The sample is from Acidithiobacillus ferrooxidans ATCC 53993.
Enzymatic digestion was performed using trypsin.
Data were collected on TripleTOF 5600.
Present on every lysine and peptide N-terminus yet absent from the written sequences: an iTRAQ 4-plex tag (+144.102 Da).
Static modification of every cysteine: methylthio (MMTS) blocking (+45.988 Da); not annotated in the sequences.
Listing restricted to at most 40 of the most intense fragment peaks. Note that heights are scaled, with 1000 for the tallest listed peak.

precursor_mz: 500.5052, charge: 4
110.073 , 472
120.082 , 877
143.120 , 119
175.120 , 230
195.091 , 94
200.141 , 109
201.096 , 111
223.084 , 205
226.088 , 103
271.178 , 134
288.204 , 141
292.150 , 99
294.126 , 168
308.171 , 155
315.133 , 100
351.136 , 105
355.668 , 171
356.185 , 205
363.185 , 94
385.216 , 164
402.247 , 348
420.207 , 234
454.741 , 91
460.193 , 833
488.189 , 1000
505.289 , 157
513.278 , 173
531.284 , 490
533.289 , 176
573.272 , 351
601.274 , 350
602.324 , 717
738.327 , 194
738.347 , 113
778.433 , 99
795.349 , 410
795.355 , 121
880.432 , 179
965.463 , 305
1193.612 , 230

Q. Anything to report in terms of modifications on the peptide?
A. None to report.

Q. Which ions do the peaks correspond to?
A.
488.189  b3
120.082  imm(F)
460.193  a3
602.324  y5
531.284  y4
110.073  imm(H)
795.349  b6
601.274  b4
402.247  y3
965.463  b8
175.120  y1
738.327  b5
513.278  y4-H2O
385.216  y3-NH3
308.171  GHL internal
288.204  y2
271.178  y2-NH3
315.133  AEN internal

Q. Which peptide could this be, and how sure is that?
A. CGHLHGLGLDGFAENIR
Match probability: 99%

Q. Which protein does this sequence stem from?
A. Class I SAM-dependent methyltransferase (DN052_14120, A0A2W1K0V8), residues 187 to 203.

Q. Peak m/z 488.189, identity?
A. The signal at m/z 488.189 is annotated b3: the first 3 residues (CGH), charge 1+.

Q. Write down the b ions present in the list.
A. b3, b4, b5, b6 and b8.

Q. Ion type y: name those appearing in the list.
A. y1, y2, y3, y4 and y5.